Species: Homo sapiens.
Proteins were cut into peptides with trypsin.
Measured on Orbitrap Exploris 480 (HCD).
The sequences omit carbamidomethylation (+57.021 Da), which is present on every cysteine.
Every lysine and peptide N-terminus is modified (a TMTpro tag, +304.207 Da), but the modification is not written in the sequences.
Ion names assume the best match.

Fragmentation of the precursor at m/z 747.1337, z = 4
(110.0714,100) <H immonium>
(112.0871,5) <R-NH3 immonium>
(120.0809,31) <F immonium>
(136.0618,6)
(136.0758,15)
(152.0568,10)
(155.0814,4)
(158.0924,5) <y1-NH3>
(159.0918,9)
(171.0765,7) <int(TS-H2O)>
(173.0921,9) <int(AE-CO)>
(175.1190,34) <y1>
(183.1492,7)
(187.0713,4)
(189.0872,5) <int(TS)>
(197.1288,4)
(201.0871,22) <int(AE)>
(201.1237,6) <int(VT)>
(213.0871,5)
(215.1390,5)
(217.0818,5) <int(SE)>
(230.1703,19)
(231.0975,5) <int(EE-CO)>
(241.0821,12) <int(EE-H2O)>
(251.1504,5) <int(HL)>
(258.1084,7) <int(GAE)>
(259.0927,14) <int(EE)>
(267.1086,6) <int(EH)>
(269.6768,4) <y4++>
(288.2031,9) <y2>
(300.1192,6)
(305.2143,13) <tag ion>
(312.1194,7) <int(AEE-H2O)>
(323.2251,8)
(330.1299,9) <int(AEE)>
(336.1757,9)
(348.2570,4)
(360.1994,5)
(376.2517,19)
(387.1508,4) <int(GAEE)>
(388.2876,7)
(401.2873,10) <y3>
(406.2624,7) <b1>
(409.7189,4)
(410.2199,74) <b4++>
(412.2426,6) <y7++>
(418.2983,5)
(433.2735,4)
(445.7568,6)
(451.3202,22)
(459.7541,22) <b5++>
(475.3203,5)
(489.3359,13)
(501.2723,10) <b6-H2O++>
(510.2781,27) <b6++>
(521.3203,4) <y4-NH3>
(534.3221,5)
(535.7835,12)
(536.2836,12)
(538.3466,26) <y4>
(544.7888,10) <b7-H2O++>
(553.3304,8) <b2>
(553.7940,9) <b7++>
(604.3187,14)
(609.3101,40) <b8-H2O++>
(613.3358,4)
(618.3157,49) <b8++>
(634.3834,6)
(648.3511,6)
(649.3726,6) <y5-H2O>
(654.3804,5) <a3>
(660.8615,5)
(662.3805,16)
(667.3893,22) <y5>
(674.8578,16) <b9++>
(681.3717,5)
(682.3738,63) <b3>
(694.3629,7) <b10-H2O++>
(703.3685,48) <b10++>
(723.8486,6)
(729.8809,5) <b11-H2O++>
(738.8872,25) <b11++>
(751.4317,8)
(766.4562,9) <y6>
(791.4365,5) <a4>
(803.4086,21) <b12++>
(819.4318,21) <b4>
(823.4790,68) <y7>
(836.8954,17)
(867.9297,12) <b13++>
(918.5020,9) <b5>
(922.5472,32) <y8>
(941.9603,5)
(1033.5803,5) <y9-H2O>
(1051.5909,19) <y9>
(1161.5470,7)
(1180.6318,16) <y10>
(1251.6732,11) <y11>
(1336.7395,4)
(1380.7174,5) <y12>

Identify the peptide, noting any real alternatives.
TFEHVTSEIGAEEAEEVGVEHLLR
Confidence: confident
Competing matches: none

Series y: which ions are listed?
y1, y2, y3, y4, y5, y6, y7, y8, y9, y10, y11 and y12.